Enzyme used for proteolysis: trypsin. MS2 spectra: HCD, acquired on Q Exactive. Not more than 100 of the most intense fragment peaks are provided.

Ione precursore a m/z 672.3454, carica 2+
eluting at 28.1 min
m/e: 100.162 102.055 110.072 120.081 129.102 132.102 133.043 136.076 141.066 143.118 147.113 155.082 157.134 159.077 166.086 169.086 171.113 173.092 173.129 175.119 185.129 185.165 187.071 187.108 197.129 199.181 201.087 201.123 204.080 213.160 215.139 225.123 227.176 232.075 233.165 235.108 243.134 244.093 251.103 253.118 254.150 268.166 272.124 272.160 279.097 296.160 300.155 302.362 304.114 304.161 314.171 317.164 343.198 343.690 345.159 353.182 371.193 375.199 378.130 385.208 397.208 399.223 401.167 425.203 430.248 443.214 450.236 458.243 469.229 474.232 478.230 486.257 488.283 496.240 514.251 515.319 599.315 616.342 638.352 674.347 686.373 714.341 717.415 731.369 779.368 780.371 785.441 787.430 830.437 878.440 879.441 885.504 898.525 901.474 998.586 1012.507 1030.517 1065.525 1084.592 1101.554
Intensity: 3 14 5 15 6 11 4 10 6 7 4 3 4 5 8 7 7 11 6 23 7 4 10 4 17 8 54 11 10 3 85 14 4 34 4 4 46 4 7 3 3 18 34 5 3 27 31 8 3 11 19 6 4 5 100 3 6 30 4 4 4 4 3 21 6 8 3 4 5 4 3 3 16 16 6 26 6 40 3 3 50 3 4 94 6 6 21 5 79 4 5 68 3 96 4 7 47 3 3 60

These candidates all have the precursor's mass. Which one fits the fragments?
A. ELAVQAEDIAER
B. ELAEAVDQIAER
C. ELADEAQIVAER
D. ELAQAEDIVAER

B
b and y ions matched to peaks: 8 for A, 14 for B, 8 for C and 7 for D.

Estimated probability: 99%
Assigned peaks: 102.055 [a1] | 143.118 [internal AV-CO] | 157.134 [internal LA-CO] | 171.113 [internal AV] | 173.092 [internal AE-CO] | 175.119 [y1] | 185.129 [internal LA] | 201.087 [internal AE] | 215.139 [a2] | 225.123 [b2-H2O] | 243.134 [b2] | 244.093 [internal DQ] | 272.124 [internal AEA] | 296.160 [b3-H2O] | 300.155 [internal EAV] | 304.161 [y2] | 314.171 [b3] | 371.193 [internal AEAV] | 375.199 [y3] | 385.208 [internal LAEA] | 425.203 [b4-H2O] | 443.214 [b4] | 486.257 [a5] | 488.283 [y4] | 496.240 [b5-H2O] | 514.251 [b5] | 599.315 [y5-NH3] | 616.342 [y5] | 714.341 [y6-NH3] | 731.369 [y6] | 830.437 [y7] | 901.474 [y8] | 1012.507 [y9-H2O] | 1030.517 [y9] | 1101.554 [y10]